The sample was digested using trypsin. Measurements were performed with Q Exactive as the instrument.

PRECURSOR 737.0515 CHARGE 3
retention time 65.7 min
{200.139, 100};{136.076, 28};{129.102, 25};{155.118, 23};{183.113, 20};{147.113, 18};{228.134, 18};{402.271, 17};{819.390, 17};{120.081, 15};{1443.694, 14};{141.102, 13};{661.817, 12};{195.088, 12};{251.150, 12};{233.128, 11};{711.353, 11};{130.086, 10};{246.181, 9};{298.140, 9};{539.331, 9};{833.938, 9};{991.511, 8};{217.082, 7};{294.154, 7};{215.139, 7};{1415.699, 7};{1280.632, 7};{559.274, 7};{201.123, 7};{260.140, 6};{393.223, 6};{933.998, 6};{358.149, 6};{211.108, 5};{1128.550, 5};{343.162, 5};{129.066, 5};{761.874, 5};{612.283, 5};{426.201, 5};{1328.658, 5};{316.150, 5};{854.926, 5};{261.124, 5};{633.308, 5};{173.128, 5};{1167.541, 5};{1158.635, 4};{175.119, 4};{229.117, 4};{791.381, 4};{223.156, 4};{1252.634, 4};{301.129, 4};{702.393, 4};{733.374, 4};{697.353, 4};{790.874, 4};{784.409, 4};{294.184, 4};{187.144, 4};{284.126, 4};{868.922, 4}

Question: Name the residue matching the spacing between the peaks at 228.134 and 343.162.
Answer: Here the gap is 115.028, a match for aspartate (D) with its residue mass of 115.027.

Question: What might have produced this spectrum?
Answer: NIDTVVFDRNGYLYHGVVK
Confidence: confident

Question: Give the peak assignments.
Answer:
147.113	y1
246.181	y2
173.128	y3(2+)
402.271	y4
539.331	y5
702.393	y6
784.409	y13(2+)
833.938	y14(2+)
933.998	y16(2+)
991.511	y17(2+)
228.134	b2
343.162	b3
129.102	y1-H2O
130.086	y1-NH3
211.108	b2-NH3
426.201	b4-H2O
200.139	a2
183.113	TV-H2O internal
195.088	HG internal
201.123	TV internal
217.082	DT internal
229.117	ID internal
294.154	HGV internal
298.140	DTV-H2O internal
301.129	YH internal
316.150	DTV internal
358.149	YHG internal
393.223	HGVV internal
120.081	immonium F
136.076	immonium Y

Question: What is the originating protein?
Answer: Large ribosomal subunit protein uL18 (rplR, Q73PL6), residues 89 to 107.

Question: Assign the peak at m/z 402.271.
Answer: That peak, m/z 402.271, is y4: the last 4 residues (GVVK), charge 1+.